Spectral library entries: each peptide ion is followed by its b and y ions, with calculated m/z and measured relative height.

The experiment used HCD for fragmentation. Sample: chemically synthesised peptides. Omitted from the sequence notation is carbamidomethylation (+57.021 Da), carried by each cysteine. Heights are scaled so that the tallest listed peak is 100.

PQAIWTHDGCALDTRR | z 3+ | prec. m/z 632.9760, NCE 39
175.119,100% (y1) / 216.638,14% (y3 2+) / 226.119,91% (b2) / 297.156,58% (b3) / 432.268,27% (y3) / 474.738,39% (y8 2+) / 475.230,14% (b8 2+) / 532.251,8% (y9 2+)
600.781,14% (y10 2+) / 651.304,21% (y11 2+) / 744.344,23% (y12 2+) / 800.886,11% (y13 2+) / 836.405,22% (y14 2+) / 900.434,12% (y15 2+) / 948.468,13% (y8)

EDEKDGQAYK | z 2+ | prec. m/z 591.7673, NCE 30
147.113,83% (y1) / 310.176,16% (y2) / 381.213,18% (y3) / 469.733,100% (y8 2+) / 527.246,25% (y9 2+) / 566.293,30% (y5) / 681.320,74% (y6) / 873.358,20% (b8)

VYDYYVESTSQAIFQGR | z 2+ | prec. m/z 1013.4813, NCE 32
175.119,5% (y1) / 232.140,16% (y2) / 263.139,23% (b2) / 360.199,16% (y3) / 378.166,57% (b3) / 507.267,41% (y4) / 541.229,30% (b4) / 620.352,13% (y5)
691.389,18% (y6) / 704.293,14% (b5) / 819.447,13% (y7) / 906.479,33% (y8) / 1007.527,28% (y9) / 1094.559,75% (y10) / 1223.601,100% (y11) / 1322.670,82% (y12)
1485.733,45% (y13) / 1763.823,5% (y15)

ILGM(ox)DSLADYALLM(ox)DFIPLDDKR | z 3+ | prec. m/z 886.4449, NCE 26
175.119,13% (y1) / 227.175,41% (b2) / 284.197,20% (b3) / 303.214,21% (y2) / 372.206,15% (y6 2+) / 743.405,100% (y6) / 746.375,20% (b7) / 817.412,34% (b8)
863.448,16% (y14 2+) / 956.480,25% (y16 2+) / 1056.538,18% (y18 2+) / 1114.051,15% (y19 2+) / 1118.584,21% (y9) / 1166.540,15% (b11) / 1216.080,49% (y21 2+) / 1265.620,25% (y10)
1279.624,14% (b12)

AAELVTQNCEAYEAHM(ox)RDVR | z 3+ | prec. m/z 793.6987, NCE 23
143.081,10% (b2) / 272.124,26% (b3) / 274.187,9% (y2) / 385.208,27% (b4) / 484.277,25% (b5) / 585.324,5% (b6) / 713.383,2% (b7) / 776.835,6% (y12 2+)
833.857,20% (y13 2+) / 897.886,20% (y14 2+) / 948.410,100% (y15 2+) / 997.944,43% (y16 2+) / 1053.454,4% (b18 2+) / 1054.486,20% (y17 2+) / 1119.007,5% (y18 2+)